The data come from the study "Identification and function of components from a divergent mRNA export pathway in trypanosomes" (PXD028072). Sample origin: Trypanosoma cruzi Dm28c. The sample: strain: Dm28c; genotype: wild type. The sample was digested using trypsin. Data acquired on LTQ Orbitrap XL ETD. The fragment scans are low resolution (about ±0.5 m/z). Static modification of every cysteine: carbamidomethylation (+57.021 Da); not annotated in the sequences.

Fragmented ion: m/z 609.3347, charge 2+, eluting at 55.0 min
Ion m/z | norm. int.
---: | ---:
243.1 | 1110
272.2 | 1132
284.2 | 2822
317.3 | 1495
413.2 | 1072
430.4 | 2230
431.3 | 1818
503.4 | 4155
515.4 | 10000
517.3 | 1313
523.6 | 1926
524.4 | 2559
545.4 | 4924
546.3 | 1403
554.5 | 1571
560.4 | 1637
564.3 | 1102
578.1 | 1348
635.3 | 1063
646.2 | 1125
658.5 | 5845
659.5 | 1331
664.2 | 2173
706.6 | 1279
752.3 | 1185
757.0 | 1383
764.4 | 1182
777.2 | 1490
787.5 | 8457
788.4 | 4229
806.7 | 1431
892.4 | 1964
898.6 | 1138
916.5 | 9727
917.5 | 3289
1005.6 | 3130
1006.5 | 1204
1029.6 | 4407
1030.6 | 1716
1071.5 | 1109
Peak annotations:
mz,ion
317.3,y3 +GLK
430.4,y4 +L
545.4,y5 +D
658.5,y6 +L
787.5,y7 +E
916.5,y8 +E
1029.6,y9 +I
515.4,y9(2+)
560.4,b5
1071.5,b10
898.6,y8-H2O
284.2,b3-H2O
413.2,b4-H2O
546.3,y5+i
659.5,y6+i
917.5,y8+i
1030.6,y9+i
Candidate: STIEELDLGLK - near certain, 99%
Monoisotopic mass: 1216.6551 Da | Error: -0.2 ppm | Share of listed intensity explained: 61% | Protein match: AAA+ ATPase domain-containing protein (TCDM_04102, V5DIG4) | Position in protein: 4452-4462 | Species: Trypanosoma cruzi | Measured neutral mass: 1216.655 Da | Order taken from the database: S1-T2, G9-L10